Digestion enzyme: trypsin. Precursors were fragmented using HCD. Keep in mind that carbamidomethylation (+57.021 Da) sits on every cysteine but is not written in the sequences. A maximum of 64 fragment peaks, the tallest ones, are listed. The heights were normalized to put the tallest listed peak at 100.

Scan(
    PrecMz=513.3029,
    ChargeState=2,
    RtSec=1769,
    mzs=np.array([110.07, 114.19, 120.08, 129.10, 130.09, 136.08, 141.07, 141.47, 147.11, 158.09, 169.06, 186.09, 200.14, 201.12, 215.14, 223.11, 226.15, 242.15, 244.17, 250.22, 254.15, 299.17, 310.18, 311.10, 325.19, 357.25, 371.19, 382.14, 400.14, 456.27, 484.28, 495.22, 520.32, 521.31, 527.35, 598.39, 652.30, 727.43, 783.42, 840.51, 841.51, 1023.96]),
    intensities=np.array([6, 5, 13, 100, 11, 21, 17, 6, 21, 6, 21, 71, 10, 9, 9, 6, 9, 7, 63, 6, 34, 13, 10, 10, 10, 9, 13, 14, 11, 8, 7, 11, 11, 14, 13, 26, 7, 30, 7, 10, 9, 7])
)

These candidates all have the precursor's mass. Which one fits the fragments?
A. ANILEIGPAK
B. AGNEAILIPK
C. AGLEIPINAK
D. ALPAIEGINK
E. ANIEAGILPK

ANIEAGILPK, choice E.

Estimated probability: 0.99
Peak annotations: 147.11 y1 | 244.17 y2 | 357.25 y3 | 527.35 y5 | 598.39 y6 | 727.43 y7 | 840.51 y8 | 186.09 b2 | 299.17 b3 | 129.10 y1-H2O | 130.09 y1-NH3 | 226.15 y2-H2O | 169.06 b2-NH3 | 158.09 a2 | 242.15 int(AGI) | 371.19 int(IEAG)